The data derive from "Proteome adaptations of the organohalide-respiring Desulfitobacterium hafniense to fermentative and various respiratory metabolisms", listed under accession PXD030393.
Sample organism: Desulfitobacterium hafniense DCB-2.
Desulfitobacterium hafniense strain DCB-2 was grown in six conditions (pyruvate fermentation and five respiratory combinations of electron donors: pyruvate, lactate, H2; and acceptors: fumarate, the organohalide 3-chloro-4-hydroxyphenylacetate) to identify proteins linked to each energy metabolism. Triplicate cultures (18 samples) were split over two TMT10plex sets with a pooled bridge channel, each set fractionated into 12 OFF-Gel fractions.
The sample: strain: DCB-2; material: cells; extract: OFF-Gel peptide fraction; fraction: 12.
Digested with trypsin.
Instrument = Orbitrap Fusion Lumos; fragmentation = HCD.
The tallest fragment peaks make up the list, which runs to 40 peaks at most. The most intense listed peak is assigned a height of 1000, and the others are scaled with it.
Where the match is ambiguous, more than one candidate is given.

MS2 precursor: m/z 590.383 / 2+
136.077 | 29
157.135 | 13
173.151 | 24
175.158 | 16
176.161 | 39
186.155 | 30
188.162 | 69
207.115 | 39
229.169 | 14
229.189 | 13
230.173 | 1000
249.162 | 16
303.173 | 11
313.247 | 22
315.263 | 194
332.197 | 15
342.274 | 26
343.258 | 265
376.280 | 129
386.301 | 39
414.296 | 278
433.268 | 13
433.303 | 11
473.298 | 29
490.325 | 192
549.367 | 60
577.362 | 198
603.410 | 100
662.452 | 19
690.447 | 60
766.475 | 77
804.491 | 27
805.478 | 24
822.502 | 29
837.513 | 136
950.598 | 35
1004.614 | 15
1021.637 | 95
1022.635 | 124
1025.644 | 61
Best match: (+229.16)-ATVFVGK(+229.16)
How sure: 0.55
Also possible: -
Neutral mass: 1178.751 Da
Peak labels: y1+ at 376.280, y2+ at 433.303, b6+ at 804.491